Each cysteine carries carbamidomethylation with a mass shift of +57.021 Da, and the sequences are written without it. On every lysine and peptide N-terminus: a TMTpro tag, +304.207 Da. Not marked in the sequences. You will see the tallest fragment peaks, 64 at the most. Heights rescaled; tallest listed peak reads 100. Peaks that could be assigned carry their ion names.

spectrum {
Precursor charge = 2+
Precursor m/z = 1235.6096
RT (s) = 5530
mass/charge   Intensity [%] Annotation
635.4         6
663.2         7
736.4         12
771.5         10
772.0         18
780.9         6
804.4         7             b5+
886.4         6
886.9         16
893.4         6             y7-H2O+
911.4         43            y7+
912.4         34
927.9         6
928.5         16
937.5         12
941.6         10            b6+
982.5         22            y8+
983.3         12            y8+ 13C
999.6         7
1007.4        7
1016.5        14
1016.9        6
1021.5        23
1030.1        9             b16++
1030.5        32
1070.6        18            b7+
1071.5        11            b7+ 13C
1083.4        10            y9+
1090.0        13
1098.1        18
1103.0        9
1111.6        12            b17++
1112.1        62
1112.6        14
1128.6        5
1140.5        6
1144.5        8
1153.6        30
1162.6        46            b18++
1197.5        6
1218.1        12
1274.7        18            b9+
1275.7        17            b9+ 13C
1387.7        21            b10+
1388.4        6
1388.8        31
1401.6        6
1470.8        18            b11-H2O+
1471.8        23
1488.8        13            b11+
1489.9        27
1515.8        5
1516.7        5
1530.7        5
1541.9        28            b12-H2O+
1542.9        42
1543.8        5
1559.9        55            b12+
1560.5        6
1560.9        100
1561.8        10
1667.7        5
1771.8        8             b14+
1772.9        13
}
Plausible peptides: {"SIGLEHEGFLTAPDTWYTE": "99%"}
Theoretical neutral mass: 2469.2025 Da; Precursor mass error: +0.9 ppm; Cleavages seen: 11 of 18; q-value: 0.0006; Protein's organism: Streptomyces formicae; Order not fixed by the main ion series: S1-E5, G8-F9, P13-D14, T15-W16

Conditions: Sample from Streptomyces formicae. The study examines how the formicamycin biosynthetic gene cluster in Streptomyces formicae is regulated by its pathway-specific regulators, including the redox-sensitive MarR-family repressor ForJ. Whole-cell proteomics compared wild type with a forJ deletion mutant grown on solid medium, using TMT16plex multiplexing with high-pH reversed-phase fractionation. The peptides result from digestion with trypsin. Instrument: Orbitrap Eclipse; fragmentation: CID. Expect fragment mass errors of up to 0.5 m/z.